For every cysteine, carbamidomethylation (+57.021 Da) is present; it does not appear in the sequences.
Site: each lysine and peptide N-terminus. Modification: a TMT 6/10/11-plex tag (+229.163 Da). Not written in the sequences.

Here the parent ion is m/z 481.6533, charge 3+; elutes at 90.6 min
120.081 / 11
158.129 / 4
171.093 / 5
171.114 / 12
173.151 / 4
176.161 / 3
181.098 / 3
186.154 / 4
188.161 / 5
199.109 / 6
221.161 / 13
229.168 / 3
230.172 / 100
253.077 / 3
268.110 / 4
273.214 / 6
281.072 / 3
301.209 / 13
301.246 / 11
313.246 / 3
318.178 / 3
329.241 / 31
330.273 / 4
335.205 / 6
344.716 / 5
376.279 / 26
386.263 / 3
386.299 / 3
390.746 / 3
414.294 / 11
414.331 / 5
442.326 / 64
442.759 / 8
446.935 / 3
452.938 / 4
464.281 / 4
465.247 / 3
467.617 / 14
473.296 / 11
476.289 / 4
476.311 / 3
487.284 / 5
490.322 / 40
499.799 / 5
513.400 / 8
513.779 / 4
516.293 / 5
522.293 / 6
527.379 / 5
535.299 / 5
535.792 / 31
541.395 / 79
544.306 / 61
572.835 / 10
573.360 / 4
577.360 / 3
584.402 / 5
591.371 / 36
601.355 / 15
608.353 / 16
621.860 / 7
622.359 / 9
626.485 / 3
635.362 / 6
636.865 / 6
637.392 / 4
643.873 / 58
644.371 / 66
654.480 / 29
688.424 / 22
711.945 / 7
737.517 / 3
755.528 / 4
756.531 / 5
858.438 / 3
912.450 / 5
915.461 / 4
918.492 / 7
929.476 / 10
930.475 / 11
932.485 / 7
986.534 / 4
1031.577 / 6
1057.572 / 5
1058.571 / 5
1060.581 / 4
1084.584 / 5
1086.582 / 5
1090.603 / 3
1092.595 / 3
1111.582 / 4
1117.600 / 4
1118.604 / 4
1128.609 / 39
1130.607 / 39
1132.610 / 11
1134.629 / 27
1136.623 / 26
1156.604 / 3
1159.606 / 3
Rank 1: VLVLTPTNK
Match confidence: firm, 99%
Alternative assignments: none found
Chemical formula: C61[13C]8H121N13[15N]2O17
Precursor mass error: +7.4 ppm
Intensity explained: 38%
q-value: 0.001
Organism: Desulfitobacterium hafniense
Residues the ladder does not order: none
Assigned peaks: y1 (376.279), y2 (490.322), y3 (591.371), y4 (688.424), y4^2 (344.716), b1 (329.241), b2 (442.326), b3 (541.395), b4 (654.480), b5 (755.528), y2-17 (473.296), y3-18 (573.360), b5-18 (737.517), a1 (301.246), a2 (414.331), a3 (513.400), a4 (626.485), whole tag (230.172)

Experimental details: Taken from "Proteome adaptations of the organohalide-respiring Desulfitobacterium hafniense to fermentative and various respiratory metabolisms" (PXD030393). The sample comes from Desulfitobacterium hafniense DCB-2. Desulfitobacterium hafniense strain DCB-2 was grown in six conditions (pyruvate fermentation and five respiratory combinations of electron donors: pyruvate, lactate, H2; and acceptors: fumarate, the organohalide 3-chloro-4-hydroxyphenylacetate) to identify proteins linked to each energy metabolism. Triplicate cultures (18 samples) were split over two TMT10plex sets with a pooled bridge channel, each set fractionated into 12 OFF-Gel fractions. Sample details: strain: DCB-2; material: cells; extract: OFF-Gel peptide fraction; fraction: 12. Protease: trypsin. Fragmentation was carried out by HCD, with Orbitrap Fusion Lumos as the instrument.